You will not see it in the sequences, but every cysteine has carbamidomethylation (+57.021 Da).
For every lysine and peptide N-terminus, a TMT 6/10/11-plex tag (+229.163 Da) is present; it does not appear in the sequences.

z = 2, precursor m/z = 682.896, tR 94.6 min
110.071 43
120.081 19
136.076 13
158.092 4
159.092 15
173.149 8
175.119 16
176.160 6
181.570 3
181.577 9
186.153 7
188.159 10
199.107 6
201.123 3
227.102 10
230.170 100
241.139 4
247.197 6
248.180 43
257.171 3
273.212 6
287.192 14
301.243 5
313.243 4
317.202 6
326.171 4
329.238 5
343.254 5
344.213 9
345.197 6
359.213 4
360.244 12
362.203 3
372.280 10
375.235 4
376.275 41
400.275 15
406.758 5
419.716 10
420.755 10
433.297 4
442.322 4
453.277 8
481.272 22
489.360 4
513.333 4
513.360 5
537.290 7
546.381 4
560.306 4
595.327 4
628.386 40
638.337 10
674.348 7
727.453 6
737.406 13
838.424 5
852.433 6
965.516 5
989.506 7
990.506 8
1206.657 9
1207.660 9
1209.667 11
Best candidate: GIIDDVM(ox)K
How sure: moderate
Other contenders: GIIDVDM(ox)K - very weak
These differ by one swap of neighbours.
Neutral mass: 1363.777 Da
Labelled peaks (best match):
- 376.275: y1
- 737.406: y4
- 852.433: y5
- 965.516: y6
- 287.192: b1
- 400.275: b2
- 513.360: b3
- 628.386: b4
- 372.280: a2
- 230.170: tag ion

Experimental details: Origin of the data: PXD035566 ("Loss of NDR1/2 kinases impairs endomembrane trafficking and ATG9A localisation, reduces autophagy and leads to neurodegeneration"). Sample origin: Mus musculus. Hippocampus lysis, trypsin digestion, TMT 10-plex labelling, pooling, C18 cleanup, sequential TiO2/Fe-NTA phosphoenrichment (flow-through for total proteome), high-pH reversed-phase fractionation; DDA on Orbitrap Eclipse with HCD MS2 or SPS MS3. Conditions of this sample: strain: C57BL/6J background; material: hippocampus; time: postnatal day 20; extract: total proteome (phospho-enrichment flow-through), high-pH reversed-phase fraction; tmt mix: 5 control and 5 Ndr1/2 double knockout hippocampi; fraction: high-pH fraction 4. Cleaved with trypsin. Run on Orbitrap Eclipse, fragmented with HCD.